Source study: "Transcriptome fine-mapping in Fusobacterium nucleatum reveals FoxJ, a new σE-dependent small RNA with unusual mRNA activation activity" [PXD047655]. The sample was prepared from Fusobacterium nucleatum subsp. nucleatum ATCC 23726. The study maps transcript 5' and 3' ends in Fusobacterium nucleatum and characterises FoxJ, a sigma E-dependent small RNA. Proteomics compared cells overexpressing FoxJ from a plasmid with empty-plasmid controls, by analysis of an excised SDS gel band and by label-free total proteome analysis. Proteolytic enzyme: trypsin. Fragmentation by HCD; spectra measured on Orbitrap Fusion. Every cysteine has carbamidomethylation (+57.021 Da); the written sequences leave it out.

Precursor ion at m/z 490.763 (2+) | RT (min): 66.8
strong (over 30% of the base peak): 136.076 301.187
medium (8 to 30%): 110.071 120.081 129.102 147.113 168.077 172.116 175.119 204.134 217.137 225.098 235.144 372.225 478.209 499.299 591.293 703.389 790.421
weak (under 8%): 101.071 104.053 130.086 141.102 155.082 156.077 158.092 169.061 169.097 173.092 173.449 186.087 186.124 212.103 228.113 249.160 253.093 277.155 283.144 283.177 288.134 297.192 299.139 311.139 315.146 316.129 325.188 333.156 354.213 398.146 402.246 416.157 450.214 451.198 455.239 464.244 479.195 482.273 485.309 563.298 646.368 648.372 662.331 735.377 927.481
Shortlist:
- QGFYLAPGK	0.99
Mods: none | Monoisotopic mass: 979.5127 Da | Cleavages seen: 7 of 8 | Protein match: DUF2846 domain-containing protein (HMPREF0397_0730, D5RBZ5) | Location: 84-92 | Organism: Fusobacterium nucleatum | Observed mass: 979.511 Da
Peaks accounted for: a1 at 101.07, immonium F at 120.08, y1-H2O at 129.10, y1-NH3 at 130.09, immonium Y at 136.08, int AP-CO at 141.10, y1 at 147.11, int PG at 155.08, a2 at 158.09, b2-H2O at 168.08, b2-NH3 at 169.06, int AP at 169.10, b2 at 186.09, y2-H2O at 186.12, y2 at 204.13, int YL-CO at 249.16, int YL at 277.16, int FY-CO at 283.14, y3-H2O at 283.18, y3 at 301.19, int FY at 311.14, b3-H2O at 315.15, b3-NH3 at 316.13, b3 at 333.16, y4-H2O at 354.21, y4 at 372.23, b4-H2O at 478.21, b4-NH3 at 479.20, y5 at 485.31, b5-H2O at 591.29, y6 at 648.37, b6-H2O at 662.33